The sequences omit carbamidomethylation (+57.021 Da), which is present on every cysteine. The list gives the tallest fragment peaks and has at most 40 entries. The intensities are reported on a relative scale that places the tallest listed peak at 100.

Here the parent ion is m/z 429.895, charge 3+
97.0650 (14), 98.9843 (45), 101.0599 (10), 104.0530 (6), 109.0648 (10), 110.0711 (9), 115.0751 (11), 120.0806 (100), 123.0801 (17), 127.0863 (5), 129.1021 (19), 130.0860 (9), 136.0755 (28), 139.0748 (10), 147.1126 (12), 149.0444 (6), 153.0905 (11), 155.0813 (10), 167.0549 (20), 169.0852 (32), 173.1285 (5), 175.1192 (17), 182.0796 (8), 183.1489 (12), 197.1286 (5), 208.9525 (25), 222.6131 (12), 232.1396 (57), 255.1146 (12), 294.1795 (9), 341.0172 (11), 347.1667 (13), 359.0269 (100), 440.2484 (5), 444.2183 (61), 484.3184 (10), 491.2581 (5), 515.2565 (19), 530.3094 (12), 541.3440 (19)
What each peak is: {"y1": 175.1192, "y2": 232.1396, "y3": 347.1667, "y4": 444.2183, "y4++": 222.6131, "y5": 515.2565, "b2": 155.0813, "b5": 440.2484, "a2": 127.0863, "imm F": 120.0806}
ID: GPITAVSFAPDGR (0.99)
Modifications: none
Formula: C57H90N16O18
Calculated mass: 1286.6619 Da
From protein: WD repeat-containing protein 7 (Wdr7, Q920I9)

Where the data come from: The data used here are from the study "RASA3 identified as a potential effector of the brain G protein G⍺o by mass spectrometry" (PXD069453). Material from Mus musculus was analysed. Whole brain lysate pretreated with GDP or GTPγS; anti-Gαo or control IgG crosslinked-bead IP; short SDS-PAGE gel plug, in-gel trypsin digestion; nanoACQUITY UPLC C18, Q Exactive Plus DDA HCD. Conditions of this sample: material: whole brain lysate immunoprecipitate; treatment: control IgG IP; extract: gel plug in-gel tryptic digest. Proteins were proteolysed with trypsin. The mass spectrometer used for acquisition was Q Exactive Plus.